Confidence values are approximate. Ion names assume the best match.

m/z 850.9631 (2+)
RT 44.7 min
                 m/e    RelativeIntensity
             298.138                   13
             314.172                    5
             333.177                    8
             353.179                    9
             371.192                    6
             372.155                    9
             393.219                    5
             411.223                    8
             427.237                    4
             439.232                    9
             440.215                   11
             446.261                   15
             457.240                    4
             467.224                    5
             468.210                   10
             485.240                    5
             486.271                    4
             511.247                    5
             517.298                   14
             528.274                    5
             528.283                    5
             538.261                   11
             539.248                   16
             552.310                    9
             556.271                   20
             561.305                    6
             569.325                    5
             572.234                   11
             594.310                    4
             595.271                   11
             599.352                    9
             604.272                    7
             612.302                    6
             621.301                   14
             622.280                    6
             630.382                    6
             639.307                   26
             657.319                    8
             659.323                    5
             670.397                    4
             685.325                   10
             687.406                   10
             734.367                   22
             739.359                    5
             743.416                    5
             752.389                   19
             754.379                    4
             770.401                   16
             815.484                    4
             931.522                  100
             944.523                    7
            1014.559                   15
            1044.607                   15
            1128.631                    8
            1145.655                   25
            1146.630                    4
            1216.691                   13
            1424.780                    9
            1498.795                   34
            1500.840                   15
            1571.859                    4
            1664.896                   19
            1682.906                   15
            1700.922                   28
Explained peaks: 333.177 (y3), 446.261 (y4), 517.298 (y5), 630.382 (y6), 687.406 (y7), 931.522 (y9), 1044.607 (y10), 1145.655 (y11), 1216.691 (y12), 1500.840 (y15), 314.172 (b3), 371.192 (b4), 485.240 (b5), 556.271 (b6), 657.319 (b7), 770.401 (b8), 1128.631 (y11-NH3), 353.179 (b4-H2O), 467.224 (b5-H2O), 468.210 (b5-NH3), 538.261 (b6-H2O), 539.248 (b6-NH3), 639.307 (b7-H2O), 752.389 (b8-H2O), 457.240 (a5), 528.274 (a6), 1700.922 (prec), 486.271 (internal-PFGLA), 599.352 (internal-PFGLAL)
Proposed peptide: EALGNATLPFGLALADK (99%)
Modified residues: none
Chemical formula: C77H125N19O24
Theoretical neutral mass: 1699.9145 Da
Precursor error: -1.7 ppm
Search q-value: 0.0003
Protein: Alanine dehydrogenase (CCNA_03689, A0A0H3CC84)
Species: Caulobacter vibrioides
Precursor neutral mass: 1699.912 Da
Order not shown by the fragments: E1-A2, P9-F10, A15-K17

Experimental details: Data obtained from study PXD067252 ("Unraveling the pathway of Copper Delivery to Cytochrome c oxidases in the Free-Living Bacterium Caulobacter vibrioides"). The sample was prepared from Caulobacter vibrioides NA1000. The sample: strain: NA1000; material: whole cells. Protein cleavage by trypsin. For these measurements the instrument was timsTOF Pro.